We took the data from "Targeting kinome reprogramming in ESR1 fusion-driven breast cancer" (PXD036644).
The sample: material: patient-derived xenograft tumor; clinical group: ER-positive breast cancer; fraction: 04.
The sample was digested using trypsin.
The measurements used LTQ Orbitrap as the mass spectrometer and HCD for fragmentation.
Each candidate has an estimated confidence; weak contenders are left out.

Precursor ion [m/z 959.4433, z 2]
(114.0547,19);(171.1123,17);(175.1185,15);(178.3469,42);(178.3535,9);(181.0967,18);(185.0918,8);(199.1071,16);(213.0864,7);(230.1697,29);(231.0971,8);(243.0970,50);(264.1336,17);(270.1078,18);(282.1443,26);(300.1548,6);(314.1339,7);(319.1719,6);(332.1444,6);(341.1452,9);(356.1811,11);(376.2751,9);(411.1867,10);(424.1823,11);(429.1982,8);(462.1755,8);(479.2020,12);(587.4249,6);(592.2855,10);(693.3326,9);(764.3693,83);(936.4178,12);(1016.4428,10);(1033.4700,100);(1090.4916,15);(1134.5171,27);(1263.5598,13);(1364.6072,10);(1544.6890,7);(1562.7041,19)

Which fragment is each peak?
m/z 175.12: y1 +R
m/z 319.17: y3 +SG
m/z 479.20: y4 +C(+57.02)
m/z 592.29: y5 +L
m/z 693.33: y6 +T
m/z 764.37: y7 +A
m/z 936.42: y9 +GD
m/z 1033.47: y10 +P
m/z 1134.52: y11 +T
m/z 1263.56: y12 +E
m/z 1364.61: y13 +T
m/z 1562.70: y15 +PT
m/z 114.05: b1 +(+42.01)-A
m/z 243.10: b2 +E
m/z 356.18: b3 +L
m/z 462.18: y4-NH3
m/z 1016.44: y10-NH3
m/z 1544.69: y15-H2O
m/z 171.11: int. PT-CO
m/z 181.10: int. PT-H2O
m/z 199.11: int. PT
m/z 213.09: int. TE-H2O
m/z 231.10: int. TE
m/z 270.11: int. PGD
m/z 282.14: int. PTT-H2O
m/z 300.15: int. PTT
m/z 314.13: int. TTE-H2O
m/z 332.14: int. TTE
m/z 341.15: int. PGDA
m/z 429.20: int. PTTE

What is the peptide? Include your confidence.
(+42.01)-AELPTTETPGDATLC(+57.02)SGR
Estimated confidence: near certain

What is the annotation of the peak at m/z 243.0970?
m/z 243.0970 represents b2, namely the first 2 residues (AE), charge 1+.